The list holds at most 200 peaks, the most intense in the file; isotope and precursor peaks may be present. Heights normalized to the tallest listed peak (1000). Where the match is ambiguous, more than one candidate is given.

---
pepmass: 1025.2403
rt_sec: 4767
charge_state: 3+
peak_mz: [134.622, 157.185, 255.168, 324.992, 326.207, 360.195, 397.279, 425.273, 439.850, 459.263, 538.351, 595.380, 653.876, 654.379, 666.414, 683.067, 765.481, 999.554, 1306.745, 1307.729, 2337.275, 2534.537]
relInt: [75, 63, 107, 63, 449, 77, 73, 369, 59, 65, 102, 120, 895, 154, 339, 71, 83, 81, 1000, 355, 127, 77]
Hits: {"(ac)-IVAVIGAVVDVQFDEGLPPILNALEVQGR": "40%"}
Observed mass: 3072.699 Da
Assignments:
ion	m/z
y3	360.195
y4	459.263
y9	999.554
y12	1306.745
y12^2+	653.876
b2	255.168
b3	326.207
b4	425.273
b5	538.351
b6	595.380
b7	666.414
b8	765.481
a4	397.279
y12^2+ isotope	654.379

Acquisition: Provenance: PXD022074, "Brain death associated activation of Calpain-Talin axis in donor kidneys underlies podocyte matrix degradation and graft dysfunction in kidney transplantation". The sample was sourced from Homo sapiens. Recorded for this sample: run type: fraction series; material: kidney cortex biopsy, pooled; fraction: gel slice 13. Protease used: trypsin. What were the spectra measured on? Q Exactive HF.